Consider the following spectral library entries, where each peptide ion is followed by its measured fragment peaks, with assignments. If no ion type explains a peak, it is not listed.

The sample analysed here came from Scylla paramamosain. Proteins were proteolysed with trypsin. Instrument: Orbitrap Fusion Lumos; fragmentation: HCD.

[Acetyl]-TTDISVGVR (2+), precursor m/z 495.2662
116.071; 7% [a1] / 144.066; 11% [b1] / 158.092; 10% [y1-NH3] / 173.128; 20% [IS-CO internal] / 175.119; 31% [y1]
189.087; 8% [TD-CO internal] / 199.071; 8% [TD-H2O internal] / 201.123; 24% [IS internal] / 217.082; 25% [TD internal] / 227.102; 12% [b2-H2O]
244.129; 5% [SVG internal] / 274.187; 6% [y2] / 314.182; 13% [y3-NH3] / 331.209; 22% [y3] / 342.129; 11% [b3-H2O]
430.277; 19% [y4] / 517.309; 100% [y5] / 630.393; 52% [y6] / 745.419; 30% [y7] / 846.468; 10% [y8]
Confidence: confident, 99%

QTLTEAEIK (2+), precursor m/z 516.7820
101.071; 20% [a1] / 102.055; 31% [immonium E] / 129.102; 95% [y1-H2O] / 130.086; 46% [y1-NH3] / 147.113; 93% [y1]
187.144; 33% [TL-CO internal] / 197.128; 28% [TL-H2O internal] / 201.087; 31% [EA internal] / 212.103; 46% [b2-H2O] / 213.087; 30% [b2-NH3]
215.139; 31% [TL internal] / 231.098; 35% [TE internal] / 260.197; 100% [y2] / 302.135; 32% [TEA internal] / 330.130; 28% [EAE internal]
431.177; 55% [TEAE internal] / 460.276; 63% [y4] / 507.777; 22% [p-H2O++] / 555.277; 43% [b5-H2O] / 571.308; 23% [y5-H2O]
589.318; 57% [y5] / 626.314; 57% [b6-H2O] / 690.366; 99% [y6] / 755.356; 73% [b7-H2O] / 803.451; 39% [y7]
Confidence: confident, 99%

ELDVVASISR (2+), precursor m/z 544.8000
102.055; 10% [a1] / 158.092; 11% [y1-NH3] / 173.128; 9% [SI-CO internal] / 175.119; 61% [y1] / 201.123; 13% [SI internal]
215.139; 57% [a2] / 225.123; 26% [b2-H2O] / 229.118; 9% [LD internal] / 245.124; 16% [y2-NH3] / 340.150; 34% [b3-H2O]
358.161; 16% [b3] / 462.267; 27% [y4] / 533.304; 88% [y5] / 632.372; 100% [y6] / 713.430; 19% [y7-H2O]
731.441; 34% [y7] / 846.468; 73% [y8]
Confidence: confident, 99%